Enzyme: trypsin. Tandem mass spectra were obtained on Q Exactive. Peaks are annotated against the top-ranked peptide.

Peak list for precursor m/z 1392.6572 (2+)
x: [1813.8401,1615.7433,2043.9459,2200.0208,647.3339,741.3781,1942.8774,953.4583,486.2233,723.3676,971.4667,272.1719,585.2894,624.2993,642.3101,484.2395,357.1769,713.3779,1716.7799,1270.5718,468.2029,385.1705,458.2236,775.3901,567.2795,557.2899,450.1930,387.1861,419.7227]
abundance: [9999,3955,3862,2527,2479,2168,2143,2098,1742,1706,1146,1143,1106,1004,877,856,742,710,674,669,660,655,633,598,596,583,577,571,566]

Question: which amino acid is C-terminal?
Residue: arginine (R).

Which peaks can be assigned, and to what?
y2 272.1719; y5 647.3339; y7 775.3901; y11 1270.5718; y14 1615.7433; y15 1716.7799; y16 1813.8401; y17 1942.8774; y18 2043.9459; y20 2200.0208; b4 357.1769; b5 486.2233; b6 585.2894; b7 642.3101; b8 741.3781; b10 971.4667; b6-H2O 567.2795; b7-H2O 624.2993; b8-H2O 723.3676; b10-H2O 953.4583; a5 458.2236; a6 557.2899; int PGTE 385.1705; int GTEV 387.1861; int PGTEV 484.2395

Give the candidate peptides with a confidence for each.
TPGTEVGVTEPTPTFSTC(cam)FGAPFMPR (99%)

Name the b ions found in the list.
b4, b5, b6, b7, b8 and b10.